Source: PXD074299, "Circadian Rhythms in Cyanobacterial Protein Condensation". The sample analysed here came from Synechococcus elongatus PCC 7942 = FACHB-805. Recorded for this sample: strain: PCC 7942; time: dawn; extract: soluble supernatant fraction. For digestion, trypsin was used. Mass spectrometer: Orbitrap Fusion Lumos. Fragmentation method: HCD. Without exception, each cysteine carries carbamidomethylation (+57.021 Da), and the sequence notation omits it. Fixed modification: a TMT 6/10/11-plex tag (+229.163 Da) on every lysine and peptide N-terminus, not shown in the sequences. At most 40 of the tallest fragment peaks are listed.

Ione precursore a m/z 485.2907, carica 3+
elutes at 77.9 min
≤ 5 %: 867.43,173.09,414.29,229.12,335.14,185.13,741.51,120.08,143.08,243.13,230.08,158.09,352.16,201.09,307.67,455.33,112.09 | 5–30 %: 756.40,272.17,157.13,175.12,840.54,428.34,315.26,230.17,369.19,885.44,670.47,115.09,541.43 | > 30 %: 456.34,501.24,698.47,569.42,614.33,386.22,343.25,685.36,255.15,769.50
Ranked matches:
1. LIIEAAIDNPR: 0.99
Modified residues: only the fixed ones
Error: -0.0 ppm
Intensity explained: 98%
Backbone bonds with an ion: 10 of 10
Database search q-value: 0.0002
Precursor neutral mass: 1452.850 Da
Stretches of unproven order: none
Matched peaks: {"456.34": "b2", "501.24": "y4", "698.47": "b4", "569.42": "b3", "614.33": "y5", "386.22": "y3", "343.25": "b1", "685.36": "y6", "255.15": "y2-17", "769.50": "b5", "756.40": "y7", "272.17": "y2", "157.13": "internal AI-28", "175.12": "y1", "840.54": "b6", "428.34": "a2", "315.26": "a1", "230.17": "whole tag", "369.19": "y3-17", "885.44": "y8", "670.47": "a4", "115.09": "internal AA-28", "541.43": "a3", "867.43": "y8-18", "173.09": "internal EA-28", "229.12": "internal ID", "185.13": "internal AI", "741.51": "a5", "143.08": "internal AA", "243.13": "internal IE", "230.08": "internal DN", "158.09": "y1-17", "201.09": "internal EA", "307.67": "y5^2", "112.09": "immonium R-17"}